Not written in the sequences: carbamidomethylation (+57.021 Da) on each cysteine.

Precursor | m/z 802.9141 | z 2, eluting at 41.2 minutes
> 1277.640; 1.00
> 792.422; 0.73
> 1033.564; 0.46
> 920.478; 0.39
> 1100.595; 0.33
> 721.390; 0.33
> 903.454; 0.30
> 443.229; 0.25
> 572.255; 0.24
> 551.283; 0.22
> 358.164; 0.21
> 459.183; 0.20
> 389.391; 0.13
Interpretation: IDVDELQAVAQEFK (probable)
Chemical formula: C71H113N17O25; Error: +2.7 ppm; Backbone bonds with an ion: 6 of 13; Protein match: Thioredoxin H5 (TRX5, Q39241); Residues: 64-77; Neutral mass: 1603.814 Da; Residues whose order the peaks leave open: I1-V3, D4-E5, V9-A10, Q11-K14
Interpreted peaks: 551.283: y4 | 572.255: b5 | 721.390: y6 | 792.422: y7 | 903.454: y8-NH3 | 920.478: y8 | 1033.564: y9 | 1277.640: y11

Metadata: Species: Arabidopsis thaliana. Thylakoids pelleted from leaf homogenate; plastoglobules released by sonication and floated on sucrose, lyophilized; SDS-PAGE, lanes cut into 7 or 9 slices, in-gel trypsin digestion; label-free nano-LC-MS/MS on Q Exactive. Conditions of this sample: strain: Col-0; time: 2.5 weeks growth; medium: soil, 16 hour photoperiod. Digestion was done with trypsin. MS used: Q Exactive.